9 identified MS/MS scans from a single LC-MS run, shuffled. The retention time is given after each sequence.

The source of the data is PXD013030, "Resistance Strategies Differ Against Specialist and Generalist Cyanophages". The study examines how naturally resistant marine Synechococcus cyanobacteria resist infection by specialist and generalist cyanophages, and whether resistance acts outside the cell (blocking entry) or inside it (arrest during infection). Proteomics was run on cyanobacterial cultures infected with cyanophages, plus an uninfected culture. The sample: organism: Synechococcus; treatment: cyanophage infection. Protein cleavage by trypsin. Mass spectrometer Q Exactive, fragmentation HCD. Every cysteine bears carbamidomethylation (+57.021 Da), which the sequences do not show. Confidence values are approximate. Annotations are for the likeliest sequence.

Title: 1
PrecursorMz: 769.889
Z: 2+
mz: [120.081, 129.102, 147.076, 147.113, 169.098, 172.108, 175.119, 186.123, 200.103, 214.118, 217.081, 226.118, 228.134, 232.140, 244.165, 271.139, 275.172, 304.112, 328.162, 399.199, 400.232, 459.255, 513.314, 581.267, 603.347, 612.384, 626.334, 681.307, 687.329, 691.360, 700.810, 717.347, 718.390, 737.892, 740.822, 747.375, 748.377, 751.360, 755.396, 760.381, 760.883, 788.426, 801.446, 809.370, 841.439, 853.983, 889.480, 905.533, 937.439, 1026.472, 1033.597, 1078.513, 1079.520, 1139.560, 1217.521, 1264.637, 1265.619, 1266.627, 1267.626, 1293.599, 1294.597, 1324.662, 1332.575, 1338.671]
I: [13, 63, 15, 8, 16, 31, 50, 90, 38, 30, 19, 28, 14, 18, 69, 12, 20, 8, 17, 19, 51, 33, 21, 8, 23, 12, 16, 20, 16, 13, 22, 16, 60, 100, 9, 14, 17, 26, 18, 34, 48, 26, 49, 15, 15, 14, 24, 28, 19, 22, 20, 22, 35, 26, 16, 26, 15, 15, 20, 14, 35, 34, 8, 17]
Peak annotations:
175.119 y1
400.232 y3
513.314 y4
612.384 y5
626.334 y12²⁺
737.892 precursor-CH4SO²⁺
760.883 precursor-H2O²⁺
905.533 y8
1026.472 b11
1033.597 y10
1139.560 b12
Match: SAEAM[Oxidation]GAHGVVLPQR
Estimated probability: 99%
Other contenders: none
RT (min): 76.8

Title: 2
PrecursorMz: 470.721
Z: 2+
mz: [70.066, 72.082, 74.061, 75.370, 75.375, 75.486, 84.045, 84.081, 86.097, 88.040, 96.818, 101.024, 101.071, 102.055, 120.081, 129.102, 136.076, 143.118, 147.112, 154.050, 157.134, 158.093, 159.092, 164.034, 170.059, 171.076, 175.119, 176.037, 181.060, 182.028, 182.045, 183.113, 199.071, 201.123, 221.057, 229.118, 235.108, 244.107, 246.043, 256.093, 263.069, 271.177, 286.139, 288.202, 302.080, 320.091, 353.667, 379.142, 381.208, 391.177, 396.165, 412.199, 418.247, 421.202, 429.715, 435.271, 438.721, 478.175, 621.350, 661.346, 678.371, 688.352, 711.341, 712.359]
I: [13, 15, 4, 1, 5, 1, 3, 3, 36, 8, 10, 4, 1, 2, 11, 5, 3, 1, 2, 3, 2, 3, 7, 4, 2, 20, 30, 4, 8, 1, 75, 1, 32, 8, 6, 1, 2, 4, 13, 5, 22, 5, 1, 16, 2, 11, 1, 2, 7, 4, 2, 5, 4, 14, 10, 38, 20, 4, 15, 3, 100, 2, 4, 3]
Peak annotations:
86.097 imm(L/I)
88.040 a1
120.081 imm(F)
158.093 y1-NH3
159.092 imm(W)
175.119 y1
199.071 b2-CH4SO
244.107 GW internal
256.093 b3-CH4SO
263.069 b2
271.177 y2-NH3
288.202 y2
302.080 b3-H2O
320.091 b3
391.177 GWF internal
418.247 y3-NH3
435.271 y3
438.721 precursor-CH4SO²⁺
621.350 y4
661.346 y5-NH3
678.371 y5
Match: DM[Oxidation]GWFLR
Estimated probability: 99%
Other contenders: none
RT (min): 146.9

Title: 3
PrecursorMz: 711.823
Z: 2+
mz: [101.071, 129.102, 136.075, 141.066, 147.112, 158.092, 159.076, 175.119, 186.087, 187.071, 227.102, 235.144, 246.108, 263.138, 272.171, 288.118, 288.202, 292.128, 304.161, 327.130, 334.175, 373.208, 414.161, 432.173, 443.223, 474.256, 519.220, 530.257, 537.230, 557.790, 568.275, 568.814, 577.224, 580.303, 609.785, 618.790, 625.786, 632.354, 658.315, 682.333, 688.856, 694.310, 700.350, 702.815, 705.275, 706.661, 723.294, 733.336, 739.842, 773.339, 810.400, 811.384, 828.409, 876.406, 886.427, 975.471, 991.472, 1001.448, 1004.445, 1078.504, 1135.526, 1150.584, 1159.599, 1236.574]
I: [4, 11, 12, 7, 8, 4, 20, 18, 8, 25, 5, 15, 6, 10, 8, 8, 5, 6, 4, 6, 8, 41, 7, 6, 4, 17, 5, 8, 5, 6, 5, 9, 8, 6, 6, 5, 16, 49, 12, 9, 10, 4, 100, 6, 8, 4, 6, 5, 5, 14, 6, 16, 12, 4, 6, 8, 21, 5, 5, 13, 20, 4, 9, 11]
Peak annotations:
101.071 imm(Q)
129.102 y1-H2O
136.075 imm(Y)
147.112 y1
159.076 a2
187.071 b2
227.102 PE internal
246.108 TGS internal
288.118 b3
292.128 YQ internal
327.130 b4-H2O
373.208 y3
414.161 b5-H2O
432.173 b5
474.256 y4
577.224 b6-H2O
609.785 y11-H2O²⁺
618.790 y11²⁺
682.333 y6-H2O
700.350 y6
702.815 precursor-H2O²⁺
723.294 b7
810.400 y7-H2O
811.384 y7-NH3
828.409 y7
991.472 y8
1078.504 y9
1135.526 y10
1236.574 y11
Match: GETGSYQPETPEK
Estimated probability: 99%
Other contenders: none
RT (min): 58.3

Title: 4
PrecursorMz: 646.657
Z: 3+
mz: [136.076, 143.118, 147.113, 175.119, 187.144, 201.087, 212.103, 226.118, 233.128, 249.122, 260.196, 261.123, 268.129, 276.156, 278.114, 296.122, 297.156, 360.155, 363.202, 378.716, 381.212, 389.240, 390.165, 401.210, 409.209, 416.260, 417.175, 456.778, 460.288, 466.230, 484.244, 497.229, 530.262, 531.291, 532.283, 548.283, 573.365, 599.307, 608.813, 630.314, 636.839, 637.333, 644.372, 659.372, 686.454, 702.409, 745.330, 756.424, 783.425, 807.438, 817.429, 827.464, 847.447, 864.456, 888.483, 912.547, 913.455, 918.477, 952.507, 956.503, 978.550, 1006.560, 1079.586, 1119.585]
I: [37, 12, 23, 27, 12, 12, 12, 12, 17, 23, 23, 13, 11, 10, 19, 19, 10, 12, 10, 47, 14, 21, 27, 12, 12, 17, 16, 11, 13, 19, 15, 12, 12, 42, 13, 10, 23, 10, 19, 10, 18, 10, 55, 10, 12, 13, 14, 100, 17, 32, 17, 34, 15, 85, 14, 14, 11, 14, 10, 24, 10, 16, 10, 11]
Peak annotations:
136.076 imm(Y)
147.113 y1
249.122 a2
260.196 y2
297.156 APQ internal
360.155 b3-H2O
378.716 y7²⁺
389.240 y3
390.165 PYE internal
417.175 b4-H2O
530.262 b5-H2O
608.813 y11²⁺
659.372 y6
756.424 y7
827.464 y8
956.503 y9
Match: EFTGISSPYEAPQAAELK
Estimated probability: 99%
Other contenders: none
RT (min): 146.8

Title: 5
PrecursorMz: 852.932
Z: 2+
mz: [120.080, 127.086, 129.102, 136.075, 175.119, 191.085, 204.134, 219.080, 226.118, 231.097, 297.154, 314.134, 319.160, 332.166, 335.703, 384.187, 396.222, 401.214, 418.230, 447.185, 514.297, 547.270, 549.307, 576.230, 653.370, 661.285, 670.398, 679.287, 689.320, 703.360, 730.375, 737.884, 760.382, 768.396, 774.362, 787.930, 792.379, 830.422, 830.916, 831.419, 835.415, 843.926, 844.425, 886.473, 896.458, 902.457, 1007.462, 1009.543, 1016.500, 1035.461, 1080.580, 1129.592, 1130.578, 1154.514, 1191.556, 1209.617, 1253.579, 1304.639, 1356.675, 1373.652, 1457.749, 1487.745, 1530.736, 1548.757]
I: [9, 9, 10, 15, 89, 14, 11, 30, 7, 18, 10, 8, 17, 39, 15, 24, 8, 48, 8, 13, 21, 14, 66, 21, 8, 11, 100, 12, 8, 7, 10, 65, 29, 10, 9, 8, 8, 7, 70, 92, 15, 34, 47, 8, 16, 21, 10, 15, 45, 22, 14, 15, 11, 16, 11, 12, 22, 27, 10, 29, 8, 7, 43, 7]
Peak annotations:
120.080 imm(F)
175.119 y1
231.097 b2
314.134 b3-H2O
384.187 y3-NH3
401.214 y3
514.297 y4
549.307 y9²⁺
653.370 y5-NH3
661.285 b6-H2O
670.398 y5
679.287 b6
737.884 y12²⁺
768.396 y6-NH3
774.362 b7-H2O
792.379 b7
843.926 precursor-H2O²⁺
844.425 precursor-NH3²⁺
896.458 y7-NH3
1007.462 a9
1009.543 y8-NH3
1035.461 b9
1080.580 y9-NH3
1191.556 b10
1209.617 y10-NH3
1304.639 b11
1356.675 y11-NH3
1457.749 y12-NH3
1530.736 b13
Match: TETFEALQDRIPER
Estimated probability: 99%
Other contenders: none
RT (min): 133.9

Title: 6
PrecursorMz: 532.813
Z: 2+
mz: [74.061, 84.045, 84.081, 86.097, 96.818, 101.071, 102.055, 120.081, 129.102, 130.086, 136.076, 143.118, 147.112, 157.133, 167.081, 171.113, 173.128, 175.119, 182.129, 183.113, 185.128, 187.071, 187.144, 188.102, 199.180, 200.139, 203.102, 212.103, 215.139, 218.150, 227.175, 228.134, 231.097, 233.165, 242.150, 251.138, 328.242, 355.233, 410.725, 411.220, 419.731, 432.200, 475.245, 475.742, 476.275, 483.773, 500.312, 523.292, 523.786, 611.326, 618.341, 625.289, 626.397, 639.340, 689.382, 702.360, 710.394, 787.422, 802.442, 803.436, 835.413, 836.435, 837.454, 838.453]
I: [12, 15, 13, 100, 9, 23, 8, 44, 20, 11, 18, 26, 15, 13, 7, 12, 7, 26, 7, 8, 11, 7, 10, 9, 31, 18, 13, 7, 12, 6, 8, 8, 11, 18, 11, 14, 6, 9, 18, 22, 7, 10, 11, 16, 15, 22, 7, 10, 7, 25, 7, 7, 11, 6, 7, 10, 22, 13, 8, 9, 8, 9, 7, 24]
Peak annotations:
84.045 imm(E-H2O)
86.097 imm(L/I)
101.071 imm(Q)
102.055 imm(E)
175.119 y1
199.180 a2
227.175 b2
355.233 b3
410.725 y7-H2O²⁺
411.220 y7-NH3²⁺
419.731 y7²⁺
476.275 y8²⁺
611.326 y5
710.394 y6
838.453 y7
Match: LLQVGHIER
Estimated probability: 90%
Other contenders: none
RT (min): 81.3

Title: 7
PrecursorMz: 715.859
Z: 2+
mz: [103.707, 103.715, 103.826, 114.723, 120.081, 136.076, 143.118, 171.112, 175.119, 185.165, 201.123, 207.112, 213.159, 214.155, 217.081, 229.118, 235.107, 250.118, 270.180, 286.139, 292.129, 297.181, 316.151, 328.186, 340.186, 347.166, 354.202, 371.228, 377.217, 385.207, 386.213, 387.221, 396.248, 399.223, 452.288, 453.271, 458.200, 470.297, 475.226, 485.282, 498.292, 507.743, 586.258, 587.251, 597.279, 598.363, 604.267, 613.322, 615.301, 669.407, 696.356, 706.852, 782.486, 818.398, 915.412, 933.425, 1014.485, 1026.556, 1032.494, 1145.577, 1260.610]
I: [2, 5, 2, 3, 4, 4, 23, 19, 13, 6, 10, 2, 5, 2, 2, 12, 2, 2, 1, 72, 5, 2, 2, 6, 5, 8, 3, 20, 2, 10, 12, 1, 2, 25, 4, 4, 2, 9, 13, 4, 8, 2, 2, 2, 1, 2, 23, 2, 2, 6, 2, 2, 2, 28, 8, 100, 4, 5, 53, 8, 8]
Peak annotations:
143.118 a2
171.112 b2
175.119 y1
185.165 LV-CO internal
201.123 LD-CO internal
213.159 LV internal
217.081 DT internal
229.118 LD internal
286.139 b3
316.151 VDT internal
328.186 DLV internal
347.166 y3
371.228 a4
399.223 b4
458.200 y4-NH3
470.297 a5
475.226 y4
498.292 b5
507.743 y9-H2O²⁺
586.258 y5-H2O
604.267 y5
613.322 b6
696.356 b7-H2O
706.852 precursor-H2O²⁺
818.398 y7
915.412 y8-H2O
933.425 y8
1014.485 y9-H2O
1032.494 y9
1145.577 y10
1260.610 y11
Match: GLDLVDTIEQGDR
Estimated probability: 99%
Other contenders: none
Apparently also in the isolation window: AYGIDEIALVPGGR, charge 2, m/z 715.89; its peaks: b2 235.107, b3 292.129, y4 386.213, y5 485.282, y6 598.363, y7 669.407, y8 782.486, y10 1026.556
RT (min): 163.8

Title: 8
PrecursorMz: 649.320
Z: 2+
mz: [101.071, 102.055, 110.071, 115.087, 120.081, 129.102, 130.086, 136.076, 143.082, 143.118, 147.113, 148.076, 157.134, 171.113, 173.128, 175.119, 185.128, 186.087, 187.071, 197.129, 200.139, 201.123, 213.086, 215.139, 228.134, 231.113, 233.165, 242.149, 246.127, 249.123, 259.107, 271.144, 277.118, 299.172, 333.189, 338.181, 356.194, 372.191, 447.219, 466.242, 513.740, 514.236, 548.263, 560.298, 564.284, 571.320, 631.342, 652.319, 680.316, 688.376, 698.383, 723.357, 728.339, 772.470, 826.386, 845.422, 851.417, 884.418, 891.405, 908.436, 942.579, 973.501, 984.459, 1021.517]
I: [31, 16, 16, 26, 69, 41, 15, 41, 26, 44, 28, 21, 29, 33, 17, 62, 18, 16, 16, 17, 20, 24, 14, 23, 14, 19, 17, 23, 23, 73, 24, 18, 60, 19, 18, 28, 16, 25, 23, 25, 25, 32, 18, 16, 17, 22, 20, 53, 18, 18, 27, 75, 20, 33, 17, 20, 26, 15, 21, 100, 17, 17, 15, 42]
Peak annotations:
101.071 imm(Q)
102.055 a1
120.081 imm(F)
136.076 imm(Y)
143.118 LG-CO internal
171.113 LG internal
175.119 y1
186.087 GQ internal
249.123 a2
259.107 b2-H2O
277.118 b2
299.172 LGQ internal
338.181 y2
372.191 b3-H2O
447.219 b4
466.242 y3
514.236 QAWQ internal
652.319 y4
723.357 y5
851.417 y6
891.405 y7-NH3
908.436 y7
1021.517 y8
Match: EFLGQAWQYR
Estimated probability: 99%
Other contenders: none
RT (min): 150.4

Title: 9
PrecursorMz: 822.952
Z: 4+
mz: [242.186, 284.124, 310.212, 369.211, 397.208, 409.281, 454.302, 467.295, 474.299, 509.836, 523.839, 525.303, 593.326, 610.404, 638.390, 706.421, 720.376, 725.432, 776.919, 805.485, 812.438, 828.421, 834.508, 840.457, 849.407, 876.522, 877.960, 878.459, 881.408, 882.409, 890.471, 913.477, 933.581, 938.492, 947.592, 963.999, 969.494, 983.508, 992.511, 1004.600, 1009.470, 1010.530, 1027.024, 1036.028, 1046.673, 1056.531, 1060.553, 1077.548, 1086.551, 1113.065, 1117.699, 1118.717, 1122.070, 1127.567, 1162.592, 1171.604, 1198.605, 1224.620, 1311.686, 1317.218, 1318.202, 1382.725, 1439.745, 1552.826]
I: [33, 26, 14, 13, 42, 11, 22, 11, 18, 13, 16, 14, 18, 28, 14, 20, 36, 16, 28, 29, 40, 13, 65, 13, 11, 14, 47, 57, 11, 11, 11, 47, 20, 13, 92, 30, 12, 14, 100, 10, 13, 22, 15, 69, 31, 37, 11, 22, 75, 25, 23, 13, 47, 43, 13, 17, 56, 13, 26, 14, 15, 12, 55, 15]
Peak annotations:
242.186 b2
284.124 PGE internal
310.212 IPV internal
397.208 PGEI internal
409.281 PVLV internal
454.302 y4
474.299 b9²⁺
523.839 b10²⁺
525.303 b5
593.326 PGEIPV internal
610.404 y5
638.390 b6
720.376 y14²⁺
725.432 y6
776.919 y15²⁺
812.438 y16²⁺
834.508 b8
840.457 y7
877.960 y17²⁺
878.459 y17²⁺ 13C
913.477 y18²⁺
947.592 b9
963.999 y19²⁺
969.494 y8
983.508 y20-H2O²⁺
992.511 y20²⁺
1010.530 b31³⁺
1027.024 y21-H2O²⁺
1036.028 y21²⁺
1056.531 y9
1077.548 y22-H2O²⁺
1086.551 y22²⁺
1113.065 y23-H2O²⁺
1117.699 b11
1122.070 y23²⁺
1127.567 y10
1162.592 y24-H2O²⁺
1171.604 y24²⁺
1198.605 y11
1311.686 y12
1382.725 y13
1439.745 y14
1552.826 y15
Match: IKPGEIPVLVATSGTAMAIGALAASEDDRPPLK
Estimated probability: 99%
Other contenders: none
RT (min): 226.9